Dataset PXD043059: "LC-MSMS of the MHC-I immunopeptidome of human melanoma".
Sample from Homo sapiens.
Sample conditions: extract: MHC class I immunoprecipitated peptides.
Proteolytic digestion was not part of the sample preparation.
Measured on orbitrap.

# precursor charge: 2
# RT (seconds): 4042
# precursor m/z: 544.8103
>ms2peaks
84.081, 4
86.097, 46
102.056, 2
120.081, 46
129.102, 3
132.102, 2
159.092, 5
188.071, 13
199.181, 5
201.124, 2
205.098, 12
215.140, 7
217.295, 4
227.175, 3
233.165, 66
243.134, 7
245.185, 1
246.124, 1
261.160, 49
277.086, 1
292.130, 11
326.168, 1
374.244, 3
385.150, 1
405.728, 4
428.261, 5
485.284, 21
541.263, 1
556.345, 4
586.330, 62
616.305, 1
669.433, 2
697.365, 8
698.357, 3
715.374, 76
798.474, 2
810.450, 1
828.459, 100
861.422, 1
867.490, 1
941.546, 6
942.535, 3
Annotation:
y4	428.26
y5	485.28
y6	586.33
y7	715.37
y8	828.46
y9	941.55
b2	261.16
b3	374.24
y7-H2O	697.37
y8-H2O	810.45
y8-H2O^2+	405.73
a2	233.17
internal-LI-CO	199.18
internal-IE-CO	215.14
internal-LI	227.18
internal-IE	243.13
imm(L/I)	86.10
imm(E)	102.06
imm(F)	120.08
Interpretation: FLIETGPRGV - 0.99
Molecular formula: C50H81N13O14; Precursor mass error: +3.2 ppm; Intensity explained: 87%; Cleavages seen: 6 of 9; Source protein: Tensin-1 (TNS1, Q9HBL0); Measured neutral mass: 1087.606 Da; Order not shown by the fragments: P7-V10